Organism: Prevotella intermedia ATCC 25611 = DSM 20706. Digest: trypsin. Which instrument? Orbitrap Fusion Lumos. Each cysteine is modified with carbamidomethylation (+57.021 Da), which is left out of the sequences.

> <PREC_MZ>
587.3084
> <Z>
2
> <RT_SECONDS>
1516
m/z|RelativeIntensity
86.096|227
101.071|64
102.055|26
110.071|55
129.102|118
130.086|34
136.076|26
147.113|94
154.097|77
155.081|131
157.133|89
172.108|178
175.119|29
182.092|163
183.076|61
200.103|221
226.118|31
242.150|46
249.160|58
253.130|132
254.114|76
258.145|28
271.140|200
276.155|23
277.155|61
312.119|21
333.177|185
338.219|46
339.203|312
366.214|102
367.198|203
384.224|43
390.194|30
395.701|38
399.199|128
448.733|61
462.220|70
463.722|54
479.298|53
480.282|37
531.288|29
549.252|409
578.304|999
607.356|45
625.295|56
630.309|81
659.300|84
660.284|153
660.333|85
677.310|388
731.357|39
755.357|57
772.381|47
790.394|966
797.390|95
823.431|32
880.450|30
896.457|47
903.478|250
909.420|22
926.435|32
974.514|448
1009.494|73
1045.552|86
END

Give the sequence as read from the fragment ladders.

The neutral mass is 1172.602 Da for the 2+ precursor at m/z 587.3084.

We read the y series from the C-terminus, starting from water plus a proton (19.018):
y1 147.113: +128.095 = K
y2 276.155: +129.042 = E
y3 333.177: +57.022 = G
y4 462.220: +129.043 = E
y5 549.252: +87.032 = S
y6 677.310: +128.058 = Q
y7 790.394: +113.084 = L/I
y8 903.478: +113.084 = L/I
y9 974.514: +71.036 = A
y10 1045.552: +71.038 = A
Beyond the last y ion, up to the whole peptide (MH+): 128.06 = Q

In the b series, reading runs from the N-terminus and begins at a proton (1.007):
b2 200.103: +199.096 = tentatively A + Q, order unknown
b3 271.140: +71.037 = A
b4 384.224: +113.084 = L/I

The matching sequence is QAAILQSEGEK, which has a calculated mass of 1172.604 Da. The ladders do not distinguish L from I.

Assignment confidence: secure
Annotated peaks: 86.10 imm. L/I, 101.07 a1, 102.06 imm. E, 129.10 y1-H2O, 130.09 y1-NH3, 147.11 y1, 172.11 a2, 182.09 b2-H2O, 183.08 b2-NH3, 200.10 b2, 242.15 int LQ, 253.13 b3-H2O, 254.11 b3-NH3, 258.15 y2-H2O, 271.14 b3, 276.16 y2, 333.18 y3, 366.21 b4-H2O, 367.20 b4-NH3, 384.22 b4, 395.70 y7^2+, 462.22 y4, 479.30 b5-H2O, 480.28 b5-NH3, 549.25 y5, 578.30 precursor-H2O^2+, 607.36 b6-H2O, 659.30 y6-H2O, 660.28 y6-NH3, 677.31 y6, 772.38 y7-H2O, 790.39 y7, 823.43 b8-H2O, 880.45 b9-H2O, 903.48 y8, 974.51 y9, 1009.49 b10-H2O, 1045.55 y10
Probable second peptide in the scan: LYVHEGEAVR (2+, m/z 586.81): 175.12 y1, 277.16 b2, 531.29 y5, 660.33 y6, 797.39 y7, 896.46 y8